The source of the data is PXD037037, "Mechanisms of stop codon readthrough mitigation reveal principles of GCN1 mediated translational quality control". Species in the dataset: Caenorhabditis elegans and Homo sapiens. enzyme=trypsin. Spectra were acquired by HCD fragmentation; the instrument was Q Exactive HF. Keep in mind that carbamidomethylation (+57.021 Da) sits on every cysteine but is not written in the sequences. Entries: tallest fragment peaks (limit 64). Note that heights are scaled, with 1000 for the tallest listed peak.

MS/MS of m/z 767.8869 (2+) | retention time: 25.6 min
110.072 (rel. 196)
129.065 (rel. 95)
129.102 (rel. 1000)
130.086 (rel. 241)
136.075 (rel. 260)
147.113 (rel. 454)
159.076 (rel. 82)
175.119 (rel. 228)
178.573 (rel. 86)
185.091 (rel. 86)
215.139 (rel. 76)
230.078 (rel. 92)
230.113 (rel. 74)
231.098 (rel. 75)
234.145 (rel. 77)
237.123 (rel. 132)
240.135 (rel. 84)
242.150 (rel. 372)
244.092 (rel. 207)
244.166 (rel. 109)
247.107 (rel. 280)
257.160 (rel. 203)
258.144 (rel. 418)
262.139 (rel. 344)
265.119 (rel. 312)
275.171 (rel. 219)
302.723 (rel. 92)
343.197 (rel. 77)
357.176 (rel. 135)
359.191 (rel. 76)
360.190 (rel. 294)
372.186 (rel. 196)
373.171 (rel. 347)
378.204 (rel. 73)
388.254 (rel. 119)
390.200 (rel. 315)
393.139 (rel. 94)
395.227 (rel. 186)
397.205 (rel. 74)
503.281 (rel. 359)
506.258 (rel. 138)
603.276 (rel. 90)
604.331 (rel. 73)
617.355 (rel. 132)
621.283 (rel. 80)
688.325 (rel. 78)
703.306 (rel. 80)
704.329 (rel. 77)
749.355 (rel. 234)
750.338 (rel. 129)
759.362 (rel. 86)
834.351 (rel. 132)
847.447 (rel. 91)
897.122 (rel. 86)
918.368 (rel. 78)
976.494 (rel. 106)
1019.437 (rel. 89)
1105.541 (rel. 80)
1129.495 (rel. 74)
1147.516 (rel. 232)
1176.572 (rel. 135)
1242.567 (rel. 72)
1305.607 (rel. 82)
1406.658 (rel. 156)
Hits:
1. KTEAEETETQIQK: confident
Mods: none
Chemical formula: C63H107N17O27
Explained intensity: 38%
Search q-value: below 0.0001
Protein's organism: Caenorhabditis elegans
Residues the ladder does not order: T7-E8
Annotation:
y1: 147.113
y2: 275.171
y3: 388.254
y5: 617.355
y7: 847.447
y8: 976.494
y9: 1105.541
y10: 1176.572
y11: 1305.607
y12: 1406.658
b3: 359.191
b9: 1019.437
b10: 1147.516
y1-18: 129.102
y1-17: 130.086
y2-18: 257.160
y2-17: 258.144
b10-18: 1129.495
b11-18: 1242.567
prec-17^2: 759.362
internal TQI: 343.197